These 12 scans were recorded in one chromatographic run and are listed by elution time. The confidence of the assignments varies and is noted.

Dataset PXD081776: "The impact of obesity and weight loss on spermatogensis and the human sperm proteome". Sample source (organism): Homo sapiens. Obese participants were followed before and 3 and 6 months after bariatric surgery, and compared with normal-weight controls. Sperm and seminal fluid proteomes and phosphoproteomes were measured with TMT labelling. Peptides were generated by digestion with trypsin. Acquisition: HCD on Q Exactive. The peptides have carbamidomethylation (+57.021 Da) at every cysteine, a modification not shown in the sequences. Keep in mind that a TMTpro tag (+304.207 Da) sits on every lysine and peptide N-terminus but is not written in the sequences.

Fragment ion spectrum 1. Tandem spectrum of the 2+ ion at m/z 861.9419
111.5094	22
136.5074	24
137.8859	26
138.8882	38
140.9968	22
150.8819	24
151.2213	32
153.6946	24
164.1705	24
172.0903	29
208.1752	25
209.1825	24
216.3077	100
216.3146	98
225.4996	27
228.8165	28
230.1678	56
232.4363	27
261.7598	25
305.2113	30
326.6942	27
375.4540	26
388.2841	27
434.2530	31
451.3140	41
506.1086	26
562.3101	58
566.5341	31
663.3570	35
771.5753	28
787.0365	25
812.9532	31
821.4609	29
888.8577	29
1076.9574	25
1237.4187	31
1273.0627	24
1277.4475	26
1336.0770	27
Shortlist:
* EQTS[+79.9663]VSGAQK (0.50)
* EQTSVS[+79.9663]GAQK (0.35)
* other (0.15)
Labelled peaks (first sequence): 451.31 is y1+, 434.25 is b1+, 562.31 is b2+, 663.36 is b3+, 812.95 is parent-H3PO4++

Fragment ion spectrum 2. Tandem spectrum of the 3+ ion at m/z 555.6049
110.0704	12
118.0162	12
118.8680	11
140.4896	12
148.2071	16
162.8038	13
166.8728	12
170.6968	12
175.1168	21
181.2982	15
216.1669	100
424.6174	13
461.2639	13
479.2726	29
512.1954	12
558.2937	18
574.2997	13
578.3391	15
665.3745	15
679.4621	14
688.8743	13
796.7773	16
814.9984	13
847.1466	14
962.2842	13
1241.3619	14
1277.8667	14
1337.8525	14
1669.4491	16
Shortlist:
* SSVSSASVSS[+79.9663]QVR (0.40)
* SSVSSASVS[+79.9663]SQVR (0.35)
* SSVSSAS[+79.9663]VSSQVR (0.05)
* other (0.20)
Labelled peaks (first sequence): 175.12 is y1+, 479.27 is b2+, 578.34 is b3+, 665.37 is b4+, 558.29 is y5-H3PO4+, 461.26 is b2-H2O+

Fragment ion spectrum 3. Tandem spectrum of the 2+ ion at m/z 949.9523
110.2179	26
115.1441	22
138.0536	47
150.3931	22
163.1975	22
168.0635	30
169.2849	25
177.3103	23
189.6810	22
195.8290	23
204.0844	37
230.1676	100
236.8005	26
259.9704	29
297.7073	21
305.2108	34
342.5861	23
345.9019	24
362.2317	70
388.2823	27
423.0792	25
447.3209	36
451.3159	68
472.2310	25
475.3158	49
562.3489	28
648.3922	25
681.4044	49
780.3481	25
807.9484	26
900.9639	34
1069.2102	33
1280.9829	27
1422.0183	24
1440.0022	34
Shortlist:
* GLSS[+79.9663]QCSNTEK (0.60)
* GLSSQCS[+79.9663]NTEK (0.30)
* GLS[+79.9663]SQCSNTEK (0.05)
Labelled peaks (first sequence): 451.32 is y1+, 681.40 is y3+, 362.23 is b1+, 475.32 is b2+, 562.35 is b3+, 447.32 is a2+, 900.96 is parent-H3PO4++, 305.21 is cleaved tag

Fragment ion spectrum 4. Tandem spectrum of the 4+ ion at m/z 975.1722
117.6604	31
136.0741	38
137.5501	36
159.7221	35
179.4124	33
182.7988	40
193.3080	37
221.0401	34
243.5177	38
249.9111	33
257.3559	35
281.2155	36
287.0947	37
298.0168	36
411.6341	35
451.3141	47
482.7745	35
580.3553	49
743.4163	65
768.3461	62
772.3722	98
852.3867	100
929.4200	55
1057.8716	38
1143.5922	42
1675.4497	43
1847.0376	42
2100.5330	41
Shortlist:
* GKDTCEEDCPGSTM[+15.9949]GY[+79.9663]M[+15.9949]AQSTQYEK (0.30)
* GKDTCEEDCPGSTM[+15.9949]GYM[+15.9949]AQS[+79.9663]TQYEK (0.25)
* GKDTCEEDCPGSTM[+15.9949]GYM[+15.9949]AQST[+79.9663]QYEK (0.15)
* GKDTCEEDCPGS[+79.9663]TM[+15.9949]GYM[+15.9949]AQSTQYEK (0.10)
* other (0.20)
Labelled peaks (first sequence): 451.31 is y1+, 580.36 is y2+, 743.42 is y3+, 772.37 is b8++, 852.39 is b9++, 929.42 is b11++, 136.07 is immonium Y

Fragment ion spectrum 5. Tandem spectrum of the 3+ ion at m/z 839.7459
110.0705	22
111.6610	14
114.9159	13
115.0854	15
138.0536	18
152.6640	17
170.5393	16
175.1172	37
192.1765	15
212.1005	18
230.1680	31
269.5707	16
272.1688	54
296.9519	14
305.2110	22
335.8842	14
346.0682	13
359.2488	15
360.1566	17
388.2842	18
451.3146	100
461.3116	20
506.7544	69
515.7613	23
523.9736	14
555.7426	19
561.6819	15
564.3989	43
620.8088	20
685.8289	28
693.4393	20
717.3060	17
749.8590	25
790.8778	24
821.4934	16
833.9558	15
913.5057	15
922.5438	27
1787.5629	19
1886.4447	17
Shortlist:
* RHSET[+79.9663]DVEEQTQELK (0.65)
* RHS[+79.9663]ETDVEEQTQELK (0.35)
Labelled peaks (first sequence): 451.31 is y1+, 564.40 is y2+, 693.44 is y3+, 821.49 is y4+, 922.54 is y5+, 461.31 is b1+, 555.74 is b6++, 506.75 is b6-H3PO4++, 620.81 is b8-H3PO4++, 110.07 is immonium H, 305.21 is cleaved tag

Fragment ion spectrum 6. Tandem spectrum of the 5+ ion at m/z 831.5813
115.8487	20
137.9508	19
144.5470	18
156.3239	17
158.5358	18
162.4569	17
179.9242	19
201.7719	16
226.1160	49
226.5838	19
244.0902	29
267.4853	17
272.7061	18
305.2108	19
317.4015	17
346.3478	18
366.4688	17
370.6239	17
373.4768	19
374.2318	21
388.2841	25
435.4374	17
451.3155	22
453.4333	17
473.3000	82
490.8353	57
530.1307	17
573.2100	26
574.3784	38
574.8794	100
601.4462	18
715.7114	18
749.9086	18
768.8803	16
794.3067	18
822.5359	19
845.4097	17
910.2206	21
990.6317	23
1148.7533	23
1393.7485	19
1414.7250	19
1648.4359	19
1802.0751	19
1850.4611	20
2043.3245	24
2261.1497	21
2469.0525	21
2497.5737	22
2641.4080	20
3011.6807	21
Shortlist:
* S[+79.9663]VPCDSNEANEM[+15.9949]M[+15.9949]PETPTGDSDPQPAPKK (0.60)
* other (0.40)
Labelled peaks: 451.32 is y1+, 490.84 is y3++, 1148.75 is y5+, 574.88 is y5++, 473.30 is b2-H3PO4+, 845.41 is b5-H3PO4+

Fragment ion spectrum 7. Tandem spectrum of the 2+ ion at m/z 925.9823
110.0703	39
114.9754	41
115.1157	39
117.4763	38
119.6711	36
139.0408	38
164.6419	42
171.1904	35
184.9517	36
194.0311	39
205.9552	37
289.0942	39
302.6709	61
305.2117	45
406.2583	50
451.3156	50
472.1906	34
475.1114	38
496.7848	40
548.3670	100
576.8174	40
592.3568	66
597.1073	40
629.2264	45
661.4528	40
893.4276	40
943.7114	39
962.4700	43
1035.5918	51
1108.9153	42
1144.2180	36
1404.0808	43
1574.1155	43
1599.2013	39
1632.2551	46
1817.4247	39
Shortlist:
* TVSAS[+79.9663]STGDLPK (0.50)
* TVSASS[+79.9663]TGDLPK (0.25)
* TVSASST[+79.9663]GDLPK (0.10)
* other (0.15)
Labelled peaks (first sequence): 451.32 is y1+, 548.37 is y2+, 661.45 is y3+, 406.26 is b1+, 592.36 is b3+, 305.21 is cleaved tag

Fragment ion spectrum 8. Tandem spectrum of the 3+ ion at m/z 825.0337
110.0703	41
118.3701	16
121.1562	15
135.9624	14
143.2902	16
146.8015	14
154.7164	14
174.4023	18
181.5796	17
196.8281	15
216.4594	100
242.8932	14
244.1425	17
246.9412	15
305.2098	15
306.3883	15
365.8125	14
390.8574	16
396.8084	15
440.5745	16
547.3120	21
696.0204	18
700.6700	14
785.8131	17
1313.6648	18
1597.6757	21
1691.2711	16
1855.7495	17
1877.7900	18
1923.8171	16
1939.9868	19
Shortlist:
* AGGGASTPYHS[+79.9663]PFDTGYTFR (0.20)
* AGGGASTPYHSPFDT[+79.9663]GYTFR (0.10)
* AGGGASTPYHSPFDTGYT[+79.9663]FR (0.05)
* AGGGAST[+79.9663]PYHSPFDTGYTFR (0.05)
* other (0.60)
Labelled peaks (first sequence): 785.81 is y12++, 1855.75 is y15+, 547.31 is b4+, 110.07 is immonium H

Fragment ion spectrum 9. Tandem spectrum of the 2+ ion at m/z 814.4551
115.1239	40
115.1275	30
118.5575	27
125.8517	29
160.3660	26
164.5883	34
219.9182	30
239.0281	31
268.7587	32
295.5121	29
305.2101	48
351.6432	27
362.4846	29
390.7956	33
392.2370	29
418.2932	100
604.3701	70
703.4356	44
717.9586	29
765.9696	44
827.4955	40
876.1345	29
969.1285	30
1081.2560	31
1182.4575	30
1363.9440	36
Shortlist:
* LWVHGLS[+79.9663]K (0.90)
Labelled peaks: 418.29 is b1+, 604.37 is b2+, 703.44 is b3+, 827.50 is y5-H3PO4+

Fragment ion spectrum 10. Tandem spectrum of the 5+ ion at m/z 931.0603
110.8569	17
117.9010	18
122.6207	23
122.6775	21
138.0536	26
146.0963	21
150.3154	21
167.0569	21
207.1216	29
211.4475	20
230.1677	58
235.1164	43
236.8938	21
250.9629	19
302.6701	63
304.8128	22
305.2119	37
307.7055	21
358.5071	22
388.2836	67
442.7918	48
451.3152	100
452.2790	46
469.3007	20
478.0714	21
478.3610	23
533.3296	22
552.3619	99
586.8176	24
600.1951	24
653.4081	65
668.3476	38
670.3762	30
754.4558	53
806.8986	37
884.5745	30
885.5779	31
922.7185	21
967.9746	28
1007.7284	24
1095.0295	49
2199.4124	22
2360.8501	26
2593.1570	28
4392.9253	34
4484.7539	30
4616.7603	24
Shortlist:
* FKPGES[+79.9663]FGGETSNSGDPHKGFSVDYYNTTTK (0.20)
* FKPGESFGGETSNSGDPHKGFSVDY[+79.9663]YNTTTK (0.10)
* FKPGESFGGETSNSGDPHKGFS[+79.9663]VDYYNTTTK (0.05)
* FKPGESFGGETS[+79.9663]NSGDPHKGFSVDYYNTTTK (0.05)
* other (0.60)
Labelled peaks (first sequence): 451.32 is y1+, 552.36 is y2+, 653.41 is y3+, 754.46 is y4+, 452.28 is b1+, 884.57 is b2+, 442.79 is b2++, 305.21 is cleaved tag, 885.58 is b2+ isotope

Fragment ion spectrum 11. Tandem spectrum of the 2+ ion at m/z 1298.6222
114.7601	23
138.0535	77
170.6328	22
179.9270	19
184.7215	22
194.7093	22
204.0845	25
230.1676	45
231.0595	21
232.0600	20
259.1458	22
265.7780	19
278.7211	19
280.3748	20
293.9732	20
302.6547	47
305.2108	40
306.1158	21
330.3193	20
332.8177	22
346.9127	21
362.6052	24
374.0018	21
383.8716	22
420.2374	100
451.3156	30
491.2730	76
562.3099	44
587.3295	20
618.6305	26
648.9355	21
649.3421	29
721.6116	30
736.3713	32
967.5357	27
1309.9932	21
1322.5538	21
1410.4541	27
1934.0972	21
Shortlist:
* DAASSSSEGNLNLGS[+79.9663]LEEK (0.40)
* DAASSS[+79.9663]SEGNLNLGSLEEK (0.25)
* DAASSSS[+79.9663]EGNLNLGSLEEK (0.20)
Labelled peaks (first sequence): 451.32 is y1+, 420.24 is b1+, 491.27 is b2+, 562.31 is b3+, 649.34 is b4+, 736.37 is b5+, 305.21 is cleaved tag

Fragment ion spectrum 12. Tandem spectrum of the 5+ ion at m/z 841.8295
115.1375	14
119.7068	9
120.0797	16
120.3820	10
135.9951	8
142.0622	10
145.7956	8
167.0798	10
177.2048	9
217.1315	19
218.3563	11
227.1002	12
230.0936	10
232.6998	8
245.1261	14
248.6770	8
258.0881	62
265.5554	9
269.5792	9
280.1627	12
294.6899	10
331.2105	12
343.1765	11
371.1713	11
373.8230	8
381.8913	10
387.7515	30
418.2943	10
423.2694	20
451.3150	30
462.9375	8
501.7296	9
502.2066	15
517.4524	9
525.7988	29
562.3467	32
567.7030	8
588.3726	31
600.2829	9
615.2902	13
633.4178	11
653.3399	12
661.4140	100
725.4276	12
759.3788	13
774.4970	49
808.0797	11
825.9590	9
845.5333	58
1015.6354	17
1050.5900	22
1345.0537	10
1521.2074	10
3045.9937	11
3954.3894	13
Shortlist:
* ISGVLAVAPFPCIPESQFLELQTAS[+79.9663]DPDLHHK (0.80)
* ISGVLAVAPFPCIPES[+79.9663]QFLELQTASDPDLHHK (0.05)
* other (0.15)
Labelled peaks (first sequence): 451.32 is y1+, 588.37 is y2+, 294.69 is y2++, 725.43 is y3+, 1050.59 is y6+, 525.80 is y6++, 418.29 is b1+, 562.35 is b3+, 661.41 is b4+, 774.50 is b5+, 845.53 is b6+, 1015.64 is b8+, 653.34 is y9-H3PO4++, 633.42 is a4+, 217.13 is int PF-CO, 227.10 is int PE, 230.09 is int PC-CO, 245.13 is int PF, 258.09 is int PC, 371.17 is int PCI, 502.21 is int PFPC, 600.28 is int PDLHH, 615.29 is int PFPCI, 120.08 is immonium F